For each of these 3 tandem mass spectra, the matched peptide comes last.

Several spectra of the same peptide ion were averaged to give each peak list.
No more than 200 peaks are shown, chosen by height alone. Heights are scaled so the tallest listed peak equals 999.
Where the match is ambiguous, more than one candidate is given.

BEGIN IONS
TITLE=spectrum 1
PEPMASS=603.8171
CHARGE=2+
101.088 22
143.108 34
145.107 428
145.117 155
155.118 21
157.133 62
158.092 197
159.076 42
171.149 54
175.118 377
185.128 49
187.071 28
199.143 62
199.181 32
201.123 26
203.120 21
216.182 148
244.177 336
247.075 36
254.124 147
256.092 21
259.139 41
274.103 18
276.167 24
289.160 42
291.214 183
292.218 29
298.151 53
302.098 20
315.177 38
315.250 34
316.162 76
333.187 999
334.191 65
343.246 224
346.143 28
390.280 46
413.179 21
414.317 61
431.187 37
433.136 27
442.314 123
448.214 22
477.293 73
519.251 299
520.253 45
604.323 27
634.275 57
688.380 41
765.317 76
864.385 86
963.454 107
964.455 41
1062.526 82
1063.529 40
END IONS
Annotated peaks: 175.118 y1 +R | 276.167 y2 +T | 333.187 y3 +G | 448.214 y4 +D | 519.251 y5 +A | 634.275 y6 +D | 765.317 y7 +M | 864.385 y8 +V | 963.454 y9 +V | 244.177 b1 +[iTRAQ4plex]-V | 343.246 b2 +V | 442.314 b3 +V | 688.380 b5 +MD | 158.092 y1-NH3 | 259.139 y2-NH3 | 315.177 y3-H2O | 316.162 y3-NH3 | 431.187 y4-NH3 | 216.182 a1 | 315.250 a2 | 414.317 a3 | 159.076 GT internal | 171.149 VV-CO internal | 187.071 DA internal | 199.143 VV internal | 247.075 MD internal | 256.092 DGT-H2O internal | 274.103 DGT internal | 302.098 DAD internal | 346.143 VMD internal | 433.136 MDAD internal | 145.107 cleaved tag | 334.191 y3 isotope | 520.253 y5 isotope | 964.455 y9 isotope
Top candidate: [iTRAQ4plex]-VVVMDADGTR
P(correct): 99%
Intensity explained: 79%

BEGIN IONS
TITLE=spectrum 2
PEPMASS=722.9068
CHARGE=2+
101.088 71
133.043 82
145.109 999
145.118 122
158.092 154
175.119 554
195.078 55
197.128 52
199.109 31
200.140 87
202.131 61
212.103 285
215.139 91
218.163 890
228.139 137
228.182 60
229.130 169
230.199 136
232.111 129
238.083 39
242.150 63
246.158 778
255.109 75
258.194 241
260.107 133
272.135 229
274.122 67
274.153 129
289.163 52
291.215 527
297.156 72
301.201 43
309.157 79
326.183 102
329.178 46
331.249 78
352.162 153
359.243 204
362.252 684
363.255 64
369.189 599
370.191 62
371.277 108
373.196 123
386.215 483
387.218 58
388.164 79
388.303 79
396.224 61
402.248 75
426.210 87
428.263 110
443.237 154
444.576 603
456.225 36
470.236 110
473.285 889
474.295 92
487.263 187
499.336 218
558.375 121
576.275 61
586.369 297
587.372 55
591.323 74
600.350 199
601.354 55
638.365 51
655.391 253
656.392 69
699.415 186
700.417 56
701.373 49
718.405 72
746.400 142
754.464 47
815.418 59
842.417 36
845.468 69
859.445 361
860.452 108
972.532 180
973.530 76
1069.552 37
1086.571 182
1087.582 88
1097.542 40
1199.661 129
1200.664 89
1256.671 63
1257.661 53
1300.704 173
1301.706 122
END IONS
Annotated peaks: 175.119 y1 +R | 289.163 y2 +N | 386.215 y3 +P | 487.263 y4 +T | 600.350 y5 +L | 699.415 y6 +V | 859.445 y7 +C[Carbamidomethyl] | 972.532 y8 +L | 1086.571 y9 +N | 1199.661 y10 +L | 246.158 b1 +[iTRAQ4plex]-T | 359.243 b2 +L | 473.285 b3 +N | 586.369 b4 +L | 746.400 b5 +C[Carbamidomethyl] | 845.468 b6 +V | 158.092 y1-NH3 | 272.135 y2-NH3 | 369.189 y3-NH3 | 470.236 y4-NH3 | 842.417 y7-NH3 | 1069.552 y9-NH3 | 591.323 y10-H2O++ | 218.163 a1 | 331.249 a2 | 558.375 a4 | 718.405 a5 | 197.128 LT-H2O internal | 199.109 TP internal | 212.103 PN internal | 215.139 LT internal | 232.111 C[Carbamidomethyl]V-CO internal | 260.107 C[Carbamidomethyl]V internal | 274.122 LC[Carbamidomethyl] internal | 373.196 LC[Carbamidomethyl]V internal | 388.164 NLC[Carbamidomethyl] internal | 133.043 Imm-C(cam) | 145.109 cleaved tag | 370.191 y3-NH3 isotope | 387.218 y3 isotope | 474.295 b3 isotope | 587.372 b4 isotope | 601.354 y5 isotope | 700.417 y6 isotope | 860.452 y7 isotope | 973.530 y8 isotope | 1087.582 y9 isotope | 1200.664 y10 isotope
Top candidate: [iTRAQ4plex]-TLNLC[Carbamidomethyl]VLTPNR
P(correct): 99%
Intensity explained: 64%

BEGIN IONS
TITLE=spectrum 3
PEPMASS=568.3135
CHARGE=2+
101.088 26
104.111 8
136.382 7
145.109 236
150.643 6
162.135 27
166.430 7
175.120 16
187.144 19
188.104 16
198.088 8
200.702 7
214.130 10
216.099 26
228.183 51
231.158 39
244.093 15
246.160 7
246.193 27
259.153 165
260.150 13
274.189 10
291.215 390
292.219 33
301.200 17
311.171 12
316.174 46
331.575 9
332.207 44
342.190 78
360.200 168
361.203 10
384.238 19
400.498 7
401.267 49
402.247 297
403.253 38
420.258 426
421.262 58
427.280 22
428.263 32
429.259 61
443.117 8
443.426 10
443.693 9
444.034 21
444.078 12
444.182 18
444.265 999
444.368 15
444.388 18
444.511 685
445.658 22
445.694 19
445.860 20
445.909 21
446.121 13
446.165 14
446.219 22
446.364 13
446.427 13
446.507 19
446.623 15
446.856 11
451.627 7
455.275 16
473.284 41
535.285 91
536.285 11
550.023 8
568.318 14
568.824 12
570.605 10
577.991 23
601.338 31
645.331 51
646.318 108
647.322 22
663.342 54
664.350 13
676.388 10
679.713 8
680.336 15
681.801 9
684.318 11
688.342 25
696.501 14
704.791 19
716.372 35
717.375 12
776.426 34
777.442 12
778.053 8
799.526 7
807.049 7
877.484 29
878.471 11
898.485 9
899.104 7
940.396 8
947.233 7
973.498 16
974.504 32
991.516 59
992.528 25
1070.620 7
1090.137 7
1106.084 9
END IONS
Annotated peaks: 291.215 y1 +K[iTRAQ4plex] | 420.258 y2 +E | 535.285 y3 +D | 663.342 y4 +Q | 776.426 y5 +I | 877.484 y6 +T | 259.153 b1 +[iTRAQ4plex]-N | 360.200 b2 +T | 473.284 b3 +I | 601.338 b4 +Q | 716.372 b5 +D | 274.189 y1-NH3 | 402.247 y2-H2O | 645.331 y4-H2O | 646.318 y4-NH3 | 342.190 b2-H2O | 455.275 b3-H2O | 231.158 a1 | 332.207 a2 | 568.318 p++ | 216.099 QD-CO internal | 244.093 QD internal | 145.109 cleaved tag | 292.219 y1 isotope | 361.203 b2 isotope | 403.253 y2-H2O isotope | 421.262 y2 isotope | 536.285 y3 isotope | 568.824 p++ isotope | 647.322 y4-NH3 isotope | 664.350 y4 isotope | 717.375 b5 isotope | 777.442 y5 isotope
Top candidate: [iTRAQ4plex]-NTIQDEK[iTRAQ4plex]
P(correct): 99%
Intensity explained: 47%

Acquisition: The sample was sourced from Arabidopsis thaliana. The spectra were recorded with HCD fragmentation.